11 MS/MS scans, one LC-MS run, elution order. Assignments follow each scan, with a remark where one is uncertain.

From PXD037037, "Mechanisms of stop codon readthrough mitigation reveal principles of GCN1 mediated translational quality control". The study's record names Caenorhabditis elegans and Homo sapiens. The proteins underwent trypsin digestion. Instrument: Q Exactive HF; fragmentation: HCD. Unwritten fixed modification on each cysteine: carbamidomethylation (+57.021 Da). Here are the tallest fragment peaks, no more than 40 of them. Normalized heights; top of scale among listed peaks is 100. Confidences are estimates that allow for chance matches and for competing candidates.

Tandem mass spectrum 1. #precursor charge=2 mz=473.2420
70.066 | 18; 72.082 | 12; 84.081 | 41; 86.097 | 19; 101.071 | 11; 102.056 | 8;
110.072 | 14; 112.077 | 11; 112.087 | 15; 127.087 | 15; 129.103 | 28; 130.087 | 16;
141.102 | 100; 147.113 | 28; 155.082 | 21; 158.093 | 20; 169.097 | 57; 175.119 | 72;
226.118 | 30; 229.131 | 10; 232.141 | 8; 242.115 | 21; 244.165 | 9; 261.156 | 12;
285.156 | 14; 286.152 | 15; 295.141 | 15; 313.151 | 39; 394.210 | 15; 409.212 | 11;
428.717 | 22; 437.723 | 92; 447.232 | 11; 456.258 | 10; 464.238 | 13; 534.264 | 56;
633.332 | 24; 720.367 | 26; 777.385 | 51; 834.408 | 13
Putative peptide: LGPGSSGGSAR [75%]; something unlisted [25%]
Measured neutral mass: 944.469 Da
Ions assigned:
70.066 | 18 imm P; 72.082 | 12 ?; 84.081 | 41 ?; 86.097 | 19 imm L/I; 101.071 | 11 ?; 102.056 | 8 ?;
110.072 | 14 ?; 112.077 | 11 ?; 112.087 | 15 imm R-NH3; 127.087 | 15 ?; 129.103 | 28 ?; 130.087 | 16 ?;
141.102 | 100 ?; 147.113 | 28 ?; 155.082 | 21 ?; 158.093 | 20 y1-NH3; 169.097 | 57 ?; 175.119 | 72 y1;
226.118 | 30 ?; 229.131 | 10 y2-NH3; 232.141 | 8 ?; 242.115 | 21 internal-PGS; 244.165 | 9 ?; 261.156 | 12 ?;
285.156 | 14 ?; 286.152 | 15 ?; 295.141 | 15 ?; 313.151 | 39 ?; 394.210 | 15 b5-H2O; 409.212 | 11 ?;
428.717 | 22 ?; 437.723 | 92 ?; 447.232 | 11 y5; 456.258 | 10 ?; 464.238 | 13 prec-H2O^2+; 534.264 | 56 y6;
633.332 | 24 ?; 720.367 | 26 ?; 777.385 | 51 ?; 834.408 | 13 ?

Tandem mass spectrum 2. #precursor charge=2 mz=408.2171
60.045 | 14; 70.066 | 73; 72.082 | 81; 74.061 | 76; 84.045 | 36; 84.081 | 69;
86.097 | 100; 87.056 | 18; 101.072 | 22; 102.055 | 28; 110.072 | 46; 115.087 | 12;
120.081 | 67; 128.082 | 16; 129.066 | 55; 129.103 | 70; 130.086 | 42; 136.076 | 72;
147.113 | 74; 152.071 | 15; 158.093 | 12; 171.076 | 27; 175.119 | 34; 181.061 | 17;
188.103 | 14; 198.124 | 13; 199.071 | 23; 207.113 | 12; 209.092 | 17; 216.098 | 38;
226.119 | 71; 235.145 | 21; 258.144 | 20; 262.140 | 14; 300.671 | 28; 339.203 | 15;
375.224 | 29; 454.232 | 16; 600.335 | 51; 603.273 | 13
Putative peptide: TNPQLDK [70%]; something unlisted [30%]
Measured neutral mass: 814.420 Da
Ions assigned:
60.045 | 14 ?; 70.066 | 73 imm P; 72.082 | 81 ?; 74.061 | 76 a1; 84.045 | 36 imm Q-NH3; 84.081 | 69 imm K-NH3;
86.097 | 100 imm L/I; 87.056 | 18 imm N; 101.072 | 22 imm Q; 102.055 | 28 ?; 110.072 | 46 ?; 115.087 | 12 ?;
120.081 | 67 ?; 128.082 | 16 ?; 129.066 | 55 ?; 129.103 | 70 y1-H2O; 130.086 | 42 y1-NH3; 136.076 | 72 ?;
147.113 | 74 y1; 152.071 | 15 ?; 158.093 | 12 ?; 171.076 | 27 ?; 175.119 | 34 ?; 181.061 | 17 ?;
188.103 | 14 a2; 198.124 | 13 ?; 199.071 | 23 b2-NH3; 207.113 | 12 ?; 209.092 | 17 ?; 216.098 | 38 b2;
226.119 | 71 ?; 235.145 | 21 ?; 258.144 | 20 ?; 262.140 | 14 y2; 300.671 | 28 y5^2+; 339.203 | 15 internal-PQL;
375.224 | 29 y3; 454.232 | 16 internal-PQLD; 600.335 | 51 y5; 603.273 | 13 ?

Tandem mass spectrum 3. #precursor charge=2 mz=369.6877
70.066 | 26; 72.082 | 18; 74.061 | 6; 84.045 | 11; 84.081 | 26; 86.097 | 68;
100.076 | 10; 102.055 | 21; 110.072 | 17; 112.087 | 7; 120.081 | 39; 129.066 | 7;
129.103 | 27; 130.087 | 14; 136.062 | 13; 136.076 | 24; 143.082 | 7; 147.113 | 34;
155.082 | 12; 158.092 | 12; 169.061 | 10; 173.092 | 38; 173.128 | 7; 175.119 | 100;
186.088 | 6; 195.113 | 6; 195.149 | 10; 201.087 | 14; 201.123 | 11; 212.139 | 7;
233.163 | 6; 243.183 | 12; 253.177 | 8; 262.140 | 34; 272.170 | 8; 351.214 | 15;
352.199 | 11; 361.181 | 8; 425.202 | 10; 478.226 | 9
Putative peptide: none found
Measured neutral mass: 737.361 Da

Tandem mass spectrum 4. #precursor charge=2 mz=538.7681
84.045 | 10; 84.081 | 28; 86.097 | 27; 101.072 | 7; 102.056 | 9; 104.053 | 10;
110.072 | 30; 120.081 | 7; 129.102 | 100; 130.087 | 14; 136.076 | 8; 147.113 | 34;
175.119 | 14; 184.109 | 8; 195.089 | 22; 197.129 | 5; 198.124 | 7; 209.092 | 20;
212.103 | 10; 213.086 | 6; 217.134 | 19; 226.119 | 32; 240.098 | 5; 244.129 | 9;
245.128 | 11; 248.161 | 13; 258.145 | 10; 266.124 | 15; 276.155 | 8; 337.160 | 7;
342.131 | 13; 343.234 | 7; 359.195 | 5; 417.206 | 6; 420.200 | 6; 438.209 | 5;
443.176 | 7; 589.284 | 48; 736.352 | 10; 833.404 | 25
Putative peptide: DKPFPDETK [90%]
Modified residues: none
Theoretical neutral mass: 1075.5186 Da
Mass error: +2.8 ppm
Explained intensity: 58%
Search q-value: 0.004
Measured neutral mass: 1075.522 Da
Residues whose order the peaks leave open: D1-K2, P5-E7
Ions assigned:
84.045 | 10 imm E-H2O; 84.081 | 28 imm K-NH3; 86.097 | 27 ?; 101.072 | 7 ?; 102.056 | 9 imm E; 104.053 | 10 ?;
110.072 | 30 ?; 120.081 | 7 imm F; 129.102 | 100 y1-H2O; 130.087 | 14 y1-NH3; 136.076 | 8 ?; 147.113 | 34 y1;
175.119 | 14 ?; 184.109 | 8 ?; 195.089 | 22 ?; 197.129 | 5 ?; 198.124 | 7 ?; 209.092 | 20 ?;
212.103 | 10 ?; 213.086 | 6 ?; 217.134 | 19 ?; 226.119 | 32 b2-H2O; 240.098 | 5 ?; 244.129 | 9 b2;
245.128 | 11 ?; 248.161 | 13 y2; 258.145 | 10 ?; 266.124 | 15 ?; 276.155 | 8 ?; 337.160 | 7 ?;
342.131 | 13 internal-PDE; 343.234 | 7 ?; 359.195 | 5 y3-H2O; 417.206 | 6 y7^2+; 420.200 | 6 ?; 438.209 | 5 ?;
443.176 | 7 internal-PDET; 589.284 | 48 y5; 736.352 | 10 y6; 833.404 | 25 y7

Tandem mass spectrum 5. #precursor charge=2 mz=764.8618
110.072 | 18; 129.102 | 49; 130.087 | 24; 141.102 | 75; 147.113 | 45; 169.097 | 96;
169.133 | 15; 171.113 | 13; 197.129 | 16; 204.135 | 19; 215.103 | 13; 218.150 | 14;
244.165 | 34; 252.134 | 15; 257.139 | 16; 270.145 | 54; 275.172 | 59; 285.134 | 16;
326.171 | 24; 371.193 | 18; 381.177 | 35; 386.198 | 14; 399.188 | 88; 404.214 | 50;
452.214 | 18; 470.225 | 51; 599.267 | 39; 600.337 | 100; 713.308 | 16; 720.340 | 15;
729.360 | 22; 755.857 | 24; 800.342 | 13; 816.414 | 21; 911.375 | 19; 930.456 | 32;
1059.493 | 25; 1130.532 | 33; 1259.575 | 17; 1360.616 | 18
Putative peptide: unknown
Measured neutral mass: 1527.709 Da

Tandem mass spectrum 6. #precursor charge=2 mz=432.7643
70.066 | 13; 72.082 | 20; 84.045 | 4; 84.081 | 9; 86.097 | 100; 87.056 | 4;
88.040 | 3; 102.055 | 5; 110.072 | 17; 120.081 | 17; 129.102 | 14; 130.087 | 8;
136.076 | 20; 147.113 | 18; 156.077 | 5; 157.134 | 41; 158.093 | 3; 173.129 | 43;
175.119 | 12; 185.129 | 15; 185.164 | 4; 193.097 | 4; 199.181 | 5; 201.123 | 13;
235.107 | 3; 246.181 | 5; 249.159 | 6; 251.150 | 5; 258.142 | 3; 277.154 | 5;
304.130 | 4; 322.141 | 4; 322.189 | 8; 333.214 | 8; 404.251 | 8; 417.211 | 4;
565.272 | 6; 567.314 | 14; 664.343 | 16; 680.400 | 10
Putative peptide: ALIYASVK [95%]
Modified residues: none
Theoretical neutral mass: 863.5117 Da
Mass error: +2.8 ppm
Explained intensity: 62%
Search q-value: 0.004
Measured neutral mass: 863.514 Da
Residues whose order the peaks leave open: A1-L2
Ions assigned:
70.066 | 13 ?; 72.082 | 20 imm V; 84.045 | 4 ?; 84.081 | 9 imm K-NH3; 86.097 | 100 imm L/I; 87.056 | 4 ?;
88.040 | 3 ?; 102.055 | 5 ?; 110.072 | 17 ?; 120.081 | 17 ?; 129.102 | 14 y1-H2O; 130.087 | 8 y1-NH3;
136.076 | 20 imm Y; 147.113 | 18 y1; 156.077 | 5 ?; 157.134 | 41 a2; 158.093 | 3 ?; 173.129 | 43 ?;
175.119 | 12 ?; 185.129 | 15 b2; 185.164 | 4 ?; 193.097 | 4 ?; 199.181 | 5 ?; 201.123 | 13 ?;
235.107 | 3 internal-YA; 246.181 | 5 y2; 249.159 | 6 internal-IY-CO; 251.150 | 5 ?; 258.142 | 3 ?; 277.154 | 5 internal-IY;
304.130 | 4 internal-YAS-H2O; 322.141 | 4 internal-YAS; 322.189 | 8 ?; 333.214 | 8 y3; 404.251 | 8 y4; 417.211 | 4 ?;
565.272 | 6 ?; 567.314 | 14 y5; 664.343 | 16 ?; 680.400 | 10 y6

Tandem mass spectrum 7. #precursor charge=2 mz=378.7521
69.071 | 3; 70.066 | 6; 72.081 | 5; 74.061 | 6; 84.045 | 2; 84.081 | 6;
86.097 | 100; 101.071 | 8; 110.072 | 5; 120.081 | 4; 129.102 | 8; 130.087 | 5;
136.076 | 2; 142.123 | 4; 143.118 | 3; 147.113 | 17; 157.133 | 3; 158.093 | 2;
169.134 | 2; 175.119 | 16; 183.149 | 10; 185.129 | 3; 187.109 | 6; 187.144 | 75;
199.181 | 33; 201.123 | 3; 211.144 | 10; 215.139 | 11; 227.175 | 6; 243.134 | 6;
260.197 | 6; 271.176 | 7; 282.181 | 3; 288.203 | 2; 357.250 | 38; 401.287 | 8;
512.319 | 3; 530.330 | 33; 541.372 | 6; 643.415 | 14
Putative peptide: no peptide assigned
Measured neutral mass: 755.490 Da

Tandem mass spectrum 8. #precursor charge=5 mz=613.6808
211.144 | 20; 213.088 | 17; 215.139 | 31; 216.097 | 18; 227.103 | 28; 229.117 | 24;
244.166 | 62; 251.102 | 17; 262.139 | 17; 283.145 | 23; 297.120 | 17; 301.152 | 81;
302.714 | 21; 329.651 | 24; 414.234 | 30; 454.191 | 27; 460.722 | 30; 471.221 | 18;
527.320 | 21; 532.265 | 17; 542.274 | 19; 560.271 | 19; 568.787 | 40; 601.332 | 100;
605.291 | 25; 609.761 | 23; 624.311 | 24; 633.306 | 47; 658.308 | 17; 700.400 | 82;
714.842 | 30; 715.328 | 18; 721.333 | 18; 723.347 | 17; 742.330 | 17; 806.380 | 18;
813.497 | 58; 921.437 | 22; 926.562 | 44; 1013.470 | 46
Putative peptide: no confident match
Measured neutral mass: 3063.368 Da

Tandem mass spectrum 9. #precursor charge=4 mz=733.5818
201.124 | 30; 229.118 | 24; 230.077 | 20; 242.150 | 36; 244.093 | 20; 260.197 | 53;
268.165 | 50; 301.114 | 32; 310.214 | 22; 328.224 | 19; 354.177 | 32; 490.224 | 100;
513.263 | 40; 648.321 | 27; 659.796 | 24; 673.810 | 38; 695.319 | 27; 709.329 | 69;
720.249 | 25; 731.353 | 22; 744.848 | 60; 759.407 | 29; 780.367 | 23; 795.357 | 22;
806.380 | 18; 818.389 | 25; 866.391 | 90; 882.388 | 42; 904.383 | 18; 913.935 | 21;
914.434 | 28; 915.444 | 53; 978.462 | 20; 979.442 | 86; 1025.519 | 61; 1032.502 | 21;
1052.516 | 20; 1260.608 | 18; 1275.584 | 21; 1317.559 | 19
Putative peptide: unidentified
Measured neutral mass: 2930.298 Da

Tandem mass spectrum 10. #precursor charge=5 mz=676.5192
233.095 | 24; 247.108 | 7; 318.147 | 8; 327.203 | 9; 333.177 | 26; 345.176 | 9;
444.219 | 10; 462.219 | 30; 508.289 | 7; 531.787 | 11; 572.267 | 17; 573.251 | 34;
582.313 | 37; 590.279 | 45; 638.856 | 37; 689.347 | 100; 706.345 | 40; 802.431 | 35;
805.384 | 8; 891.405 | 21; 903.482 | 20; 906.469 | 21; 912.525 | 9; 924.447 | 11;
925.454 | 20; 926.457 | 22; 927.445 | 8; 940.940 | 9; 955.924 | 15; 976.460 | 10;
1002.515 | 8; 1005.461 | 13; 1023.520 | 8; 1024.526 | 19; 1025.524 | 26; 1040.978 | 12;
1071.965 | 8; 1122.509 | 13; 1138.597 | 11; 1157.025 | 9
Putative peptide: no reliable match
Measured neutral mass: 3377.560 Da

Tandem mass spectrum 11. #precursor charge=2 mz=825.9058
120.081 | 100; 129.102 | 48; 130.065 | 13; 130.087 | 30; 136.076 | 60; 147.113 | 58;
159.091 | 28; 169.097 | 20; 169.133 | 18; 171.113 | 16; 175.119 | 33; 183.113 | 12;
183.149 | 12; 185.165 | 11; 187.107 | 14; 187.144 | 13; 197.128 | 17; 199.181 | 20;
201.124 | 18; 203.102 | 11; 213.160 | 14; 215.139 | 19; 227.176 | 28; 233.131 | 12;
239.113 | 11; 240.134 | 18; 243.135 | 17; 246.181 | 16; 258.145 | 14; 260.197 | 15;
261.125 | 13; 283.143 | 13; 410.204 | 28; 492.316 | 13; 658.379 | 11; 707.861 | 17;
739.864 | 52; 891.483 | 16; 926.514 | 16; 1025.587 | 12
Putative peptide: unknown
Measured neutral mass: 1649.797 Da